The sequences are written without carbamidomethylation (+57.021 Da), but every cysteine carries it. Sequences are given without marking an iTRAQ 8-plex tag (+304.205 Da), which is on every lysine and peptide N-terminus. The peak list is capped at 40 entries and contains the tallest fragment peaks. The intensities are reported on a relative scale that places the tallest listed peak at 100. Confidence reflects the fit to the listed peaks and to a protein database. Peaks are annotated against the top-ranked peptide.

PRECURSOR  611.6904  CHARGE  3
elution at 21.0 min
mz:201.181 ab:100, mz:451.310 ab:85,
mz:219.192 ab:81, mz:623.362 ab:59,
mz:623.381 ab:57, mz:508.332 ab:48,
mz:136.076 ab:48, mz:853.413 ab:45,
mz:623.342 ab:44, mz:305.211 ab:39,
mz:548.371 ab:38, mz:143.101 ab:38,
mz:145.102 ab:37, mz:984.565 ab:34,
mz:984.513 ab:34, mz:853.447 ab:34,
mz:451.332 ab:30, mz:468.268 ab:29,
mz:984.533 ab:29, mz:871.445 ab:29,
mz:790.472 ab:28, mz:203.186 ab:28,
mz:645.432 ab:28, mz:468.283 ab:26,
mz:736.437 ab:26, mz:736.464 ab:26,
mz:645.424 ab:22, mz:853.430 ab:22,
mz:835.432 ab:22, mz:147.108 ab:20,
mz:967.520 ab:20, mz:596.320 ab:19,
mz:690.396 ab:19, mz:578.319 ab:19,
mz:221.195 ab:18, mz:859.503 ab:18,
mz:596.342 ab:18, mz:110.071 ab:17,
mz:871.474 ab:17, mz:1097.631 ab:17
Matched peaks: 136.076 [Imm-Y], 305.211 [intact tag], 451.310 [y1], 468.283 [b1], 508.332 [y2], 578.319 [b2-18], 596.342 [b2], 623.362 [y3], 736.437 [y4], 853.430 [b5-18], 871.445 [b5], 967.520 [b6-17], 984.533 [b6], 1097.631 [b7]
Proposed sequence: YQSTSLLLN(deam)GK
Probability: 99%
Modifications: deamidation on N9; Molecular formula: C68[13C]14H137N19[15N]2O25; Error: -0.6 ppm; Share of listed intensity explained: 35%; Bond coverage: 8 of 10; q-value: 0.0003; Precursor neutral mass: 1832.049 Da

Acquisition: The sample originates from Arachis hypogaea. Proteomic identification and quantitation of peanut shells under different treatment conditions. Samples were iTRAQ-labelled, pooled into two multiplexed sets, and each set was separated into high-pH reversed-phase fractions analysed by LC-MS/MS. Cleaved with trypsin. Data acquired on TripleTOF 5600.